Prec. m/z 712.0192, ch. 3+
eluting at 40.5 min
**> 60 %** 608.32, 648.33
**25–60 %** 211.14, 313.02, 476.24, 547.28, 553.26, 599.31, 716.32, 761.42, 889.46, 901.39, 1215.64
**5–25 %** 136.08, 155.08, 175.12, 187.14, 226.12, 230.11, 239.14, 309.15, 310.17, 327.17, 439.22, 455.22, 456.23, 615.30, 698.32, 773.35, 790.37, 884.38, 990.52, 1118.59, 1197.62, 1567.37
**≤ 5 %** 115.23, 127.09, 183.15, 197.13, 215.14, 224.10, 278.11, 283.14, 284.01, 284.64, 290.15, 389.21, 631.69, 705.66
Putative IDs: {"[+42.0106]-TLAENYGQPGATQITASVDR": "confident, 99%"}
Molecular formula: C90H144N26O34; Explained intensity: 80%; Bonds covered: 10 of 19; Precursor neutral mass: 2133.036 Da; Order not fixed by the main ion series: T1-Q8, P9-A11
Explained peaks:
mz,ion
127.09,internal PG-CO
136.08,immonium Y
155.08,internal PG
175.12,y1
187.14,internal IT-CO
197.13,internal IT-H2O
215.14,internal IT
226.12,internal QP
230.11,y4-NH3 2+
239.14,b2-H2O
278.11,internal NY
283.14,internal GQP
290.15,y2
310.17,b3-H2O
327.17,internal PGAT
389.21,y3
439.22,b4-H2O
455.22,internal PGATQ
476.24,y4
547.28,y5
553.26,b5-H2O
599.31,y12-H2O 2+
608.32,y12 2+
648.33,y6
716.32,b6-H2O
761.42,y7
773.35,b7-H2O
889.46,y8
901.39,b8-H2O
990.52,y9
1197.62,y12-H2O

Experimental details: Sample origin: Homo sapiens. Protease used: trypsin. MS/MS fragmentation: HCD.